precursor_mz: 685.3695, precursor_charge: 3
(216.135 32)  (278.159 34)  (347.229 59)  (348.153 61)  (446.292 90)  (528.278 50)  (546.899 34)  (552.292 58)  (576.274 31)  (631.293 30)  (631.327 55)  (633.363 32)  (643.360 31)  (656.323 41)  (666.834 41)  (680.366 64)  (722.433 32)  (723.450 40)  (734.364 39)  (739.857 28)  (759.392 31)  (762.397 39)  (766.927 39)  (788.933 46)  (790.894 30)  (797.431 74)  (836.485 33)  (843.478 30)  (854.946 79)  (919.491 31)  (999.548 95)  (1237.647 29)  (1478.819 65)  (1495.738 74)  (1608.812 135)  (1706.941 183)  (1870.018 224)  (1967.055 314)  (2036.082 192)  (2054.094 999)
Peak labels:
y3 +LSK 347.229
y4 +V 446.292
y6 +YL 722.433
y7 +N 836.485
y8 +Y 999.548
y10 +TH 1237.647
y12 +KI 1478.819
y13++ +D 797.431
y14 +I 1706.941
y15 +Y 1870.018
y16 +P 1967.055
b3 +SPY 348.153
b5 +ID 576.274
b9++ 528.278
b11++ +YN 666.834
b12 +Y 1495.738
b13 +L 1608.812
y2-H2O 216.135
y13-NH3++ 788.933
b12-NH3++ 739.857
p 2054.094
Interpretation: SPYIDKITHYNYLVLSK
Confidence: 0.99
Mods: none
Theoretical neutral mass: 2053.0884 Da
Matched intensity: 74%
Bond coverage: 12 of 16

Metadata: Proteins were subjected to digestion with trypsin.